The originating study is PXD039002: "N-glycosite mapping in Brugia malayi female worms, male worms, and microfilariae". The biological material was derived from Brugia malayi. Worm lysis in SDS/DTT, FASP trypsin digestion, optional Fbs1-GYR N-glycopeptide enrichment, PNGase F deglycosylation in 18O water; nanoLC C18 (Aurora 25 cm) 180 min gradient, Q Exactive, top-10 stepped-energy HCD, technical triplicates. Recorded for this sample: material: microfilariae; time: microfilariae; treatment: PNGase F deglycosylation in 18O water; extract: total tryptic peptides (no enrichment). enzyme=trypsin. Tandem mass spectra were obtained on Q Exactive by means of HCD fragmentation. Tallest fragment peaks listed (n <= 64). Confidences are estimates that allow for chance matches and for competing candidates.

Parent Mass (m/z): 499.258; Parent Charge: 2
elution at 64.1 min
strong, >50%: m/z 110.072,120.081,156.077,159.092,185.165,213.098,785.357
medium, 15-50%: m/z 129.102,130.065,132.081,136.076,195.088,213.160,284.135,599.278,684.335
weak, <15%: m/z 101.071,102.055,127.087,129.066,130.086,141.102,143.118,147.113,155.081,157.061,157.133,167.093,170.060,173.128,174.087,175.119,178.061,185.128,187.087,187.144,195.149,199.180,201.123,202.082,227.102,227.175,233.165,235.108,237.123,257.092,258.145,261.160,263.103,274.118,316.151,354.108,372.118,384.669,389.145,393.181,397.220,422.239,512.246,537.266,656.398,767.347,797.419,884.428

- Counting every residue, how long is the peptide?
  Residues: 9.

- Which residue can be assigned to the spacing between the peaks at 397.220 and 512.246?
  With a residue mass of 115.027, aspartate (D) matches the gap of 115.026.

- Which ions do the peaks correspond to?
  101.071: internal AG-CO
110.072: Imm-H
129.066: internal AG
156.077: y1
157.133: internal IA-CO
159.092: Imm-W
185.128: internal IA
185.165: a2
195.088: y2-H2O
195.149: b2-H2O
213.098: y2
213.160: b2
274.118: internal WS
284.135: y3
316.151: internal SDI
389.145: internal WSD
393.181: y7++
397.220: y4
512.246: y5
599.278: y6
767.347: y7-H2O
785.357: y7
884.428: y8

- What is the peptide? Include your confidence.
  1) IVWSDIAGH	99%

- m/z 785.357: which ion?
  That's y7 at m/z 785.357, in other words the last 7 residues (WSDIAGH), charge 1+.